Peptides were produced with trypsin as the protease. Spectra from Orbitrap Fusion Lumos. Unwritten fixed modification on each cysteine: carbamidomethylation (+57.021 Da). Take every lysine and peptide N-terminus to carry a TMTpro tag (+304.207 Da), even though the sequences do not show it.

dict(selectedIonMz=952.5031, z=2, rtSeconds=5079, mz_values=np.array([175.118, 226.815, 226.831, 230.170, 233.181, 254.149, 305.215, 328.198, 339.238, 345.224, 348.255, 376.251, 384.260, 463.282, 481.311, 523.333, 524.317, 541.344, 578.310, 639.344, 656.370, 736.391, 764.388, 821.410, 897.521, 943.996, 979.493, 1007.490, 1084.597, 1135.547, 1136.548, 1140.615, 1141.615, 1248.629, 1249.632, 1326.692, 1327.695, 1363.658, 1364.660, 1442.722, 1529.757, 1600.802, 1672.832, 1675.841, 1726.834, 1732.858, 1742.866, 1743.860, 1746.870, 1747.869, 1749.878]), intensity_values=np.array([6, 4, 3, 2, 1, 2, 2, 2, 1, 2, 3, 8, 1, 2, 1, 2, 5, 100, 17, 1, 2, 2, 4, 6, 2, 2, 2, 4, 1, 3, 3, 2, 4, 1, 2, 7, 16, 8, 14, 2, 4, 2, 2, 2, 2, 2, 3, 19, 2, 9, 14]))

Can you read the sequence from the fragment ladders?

The neutral mass calculated from the precursor m/z 952.5031 and charge 2+ is 1902.992 Da.

y ladder as read from the C-terminus, with water plus a proton (19.018) as the base:
y1 175.118: +156.100 = R
y3 345.224: +170.106 = a gap consistent with A + V, or G + L/I
y5 541.344: +196.120 = a gap consistent with P + V
y6 656.370: +115.026 = D
y8 897.521: +241.151 = a gap consistent with L/I + Q
y10 1140.615: +243.094 = a gap consistent with D + Q, or E + N, or G + W
y11 1326.692: +186.077 = W
From the final y ion to the whole peptide (MH+): 577.31 = a gap consistent with C(+57.02) + L/I, or S + W, after taking off the terminal +304.21

The b series goes from the N-terminus, and its starting value is a proton (1.007):
b1 376.251: +375.244 = A with the terminal +304.21
b2 463.282: +87.031 = S
b3 578.310: +115.028 = D
b4 764.388: +186.078 = W
b5 821.410: +57.022 = G
b6 1007.490: +186.080 = W
b7 1135.547: +128.057 = Q
b8 1248.629: +113.082 = L/I
b9 1363.658: +115.029 = D

Together the steps give ASDWGWQLD<gap 196.120><gap 170.106>R, with each open stretch written as its mass. Read L as L or I.

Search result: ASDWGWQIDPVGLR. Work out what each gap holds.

The gap of 196.120 is PV, calculated 196.121.
The gap of 170.106 is GL, calculated 170.106.
Whole peptide: calculated 1902.991 Da, measured 1902.992.

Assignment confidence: 99%
Explained peaks: 175.12 -> y1+; 254.15 -> PVG internal; 305.22 -> whole tag; 328.20 -> y3-NH3+; 345.22 -> y3+; 348.26 -> a1+; 376.25 -> b1+; 463.28 -> b2+; 524.32 -> y5-NH3+; 541.34 -> y5+; 578.31 -> b3+; 639.34 -> y6-NH3+; 656.37 -> y6+; 736.39 -> a4+; 764.39 -> b4+; 821.41 -> b5+; 897.52 -> y8+; 944.00 -> p-NH3++; 979.49 -> a6+; 1007.49 -> b6+; 1135.55 -> b7+; 1136.55 -> b7+ iso1; 1140.62 -> y10+; 1248.63 -> b8+; 1326.69 -> y11+; 1363.66 -> b9+